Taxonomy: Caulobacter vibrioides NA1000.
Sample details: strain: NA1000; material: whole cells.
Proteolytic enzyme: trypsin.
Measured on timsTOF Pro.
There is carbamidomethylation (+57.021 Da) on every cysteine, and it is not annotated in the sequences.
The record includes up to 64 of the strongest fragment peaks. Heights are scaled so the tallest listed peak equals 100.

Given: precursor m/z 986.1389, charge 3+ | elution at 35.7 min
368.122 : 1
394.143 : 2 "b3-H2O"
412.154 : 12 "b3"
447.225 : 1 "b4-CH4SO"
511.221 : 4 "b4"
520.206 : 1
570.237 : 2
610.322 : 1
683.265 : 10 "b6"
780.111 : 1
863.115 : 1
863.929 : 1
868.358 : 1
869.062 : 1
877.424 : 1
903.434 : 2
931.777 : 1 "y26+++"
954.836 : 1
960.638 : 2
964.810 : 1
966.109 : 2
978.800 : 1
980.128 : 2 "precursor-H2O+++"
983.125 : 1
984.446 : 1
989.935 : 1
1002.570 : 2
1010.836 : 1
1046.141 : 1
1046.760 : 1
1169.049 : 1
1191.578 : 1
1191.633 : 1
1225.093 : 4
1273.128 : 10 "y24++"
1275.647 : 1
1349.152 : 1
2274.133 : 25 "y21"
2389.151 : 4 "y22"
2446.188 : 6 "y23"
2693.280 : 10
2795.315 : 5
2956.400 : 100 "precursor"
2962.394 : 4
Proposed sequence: YTM[Oxidation]VGDPSGQVTNNFEIM[Oxidation]RPGVGLADR
Estimated probability: 60%
Next best: anything else (40%)